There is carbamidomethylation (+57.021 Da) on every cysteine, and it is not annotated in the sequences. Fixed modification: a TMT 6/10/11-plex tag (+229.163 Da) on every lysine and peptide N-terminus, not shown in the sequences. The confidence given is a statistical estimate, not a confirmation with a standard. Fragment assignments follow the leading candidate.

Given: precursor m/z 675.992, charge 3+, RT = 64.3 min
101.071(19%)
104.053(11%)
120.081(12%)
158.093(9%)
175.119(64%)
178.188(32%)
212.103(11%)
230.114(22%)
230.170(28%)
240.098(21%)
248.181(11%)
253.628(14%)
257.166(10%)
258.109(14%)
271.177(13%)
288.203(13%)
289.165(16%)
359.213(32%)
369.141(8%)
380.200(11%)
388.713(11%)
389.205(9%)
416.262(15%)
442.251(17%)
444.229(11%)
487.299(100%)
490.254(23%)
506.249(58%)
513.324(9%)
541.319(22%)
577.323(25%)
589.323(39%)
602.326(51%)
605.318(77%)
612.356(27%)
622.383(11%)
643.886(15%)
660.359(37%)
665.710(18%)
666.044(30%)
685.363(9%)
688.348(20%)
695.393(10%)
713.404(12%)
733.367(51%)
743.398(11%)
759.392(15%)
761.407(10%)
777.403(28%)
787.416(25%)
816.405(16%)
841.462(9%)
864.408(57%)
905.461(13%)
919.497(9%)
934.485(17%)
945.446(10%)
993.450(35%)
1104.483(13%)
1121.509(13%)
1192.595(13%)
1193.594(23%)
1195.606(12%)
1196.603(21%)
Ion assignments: 175.119 y1, 288.203 y2, 416.262 y3, 487.299 y4, 602.326 y5, 733.367 y6, 864.408 y7, 993.450 y8, 1121.509 y9, 359.213 b1, 506.249 b2, 605.318 b3, 777.403 b5, 905.461 b6, 158.093 y1-NH3, 271.177 y2-NH3, 1104.483 y9-NH3, 442.251 b2-CH4SO, 541.319 b3-CH4SO, 612.356 b4-CH4SO, 713.404 b5-CH4SO, 759.392 b5-H2O, 841.462 b6-CH4SO, 577.323 a3, 212.103 int(TQ-H2O), 230.114 int(TQ), 240.098 int(QE-H2O), 258.109 int(QE), 101.071 immonium Q, 104.053 immonium M, 230.170 tag ion
Top candidate: EM[Oxidation]VATQQEMMDAQLR 99%
Chemical formula: C79[13C]4H141N22[15N]O29S3
Taxon: Homo sapiens
Precursor neutral mass: 2024.954 Da
Order not shown by the fragments: A4-T5

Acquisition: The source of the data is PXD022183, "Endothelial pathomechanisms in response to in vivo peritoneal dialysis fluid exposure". Sample organism: Homo sapiens. The study examines how exposure to conventional glucose-based peritoneal dialysis fluid changes the proteome of peritoneal vascular endothelium. Omental arterioles were micro-dissected from biopsies of children on peritoneal dialysis and of age-matched controls with normal renal function, then compared by TMT multiplexed proteomics; a parallel in vitro endothelial cell model tested dialysis fluid with and without alanyl-glutamine. Digestion was done with trypsin. Mass spectrometer Q Exactive, fragmentation HCD.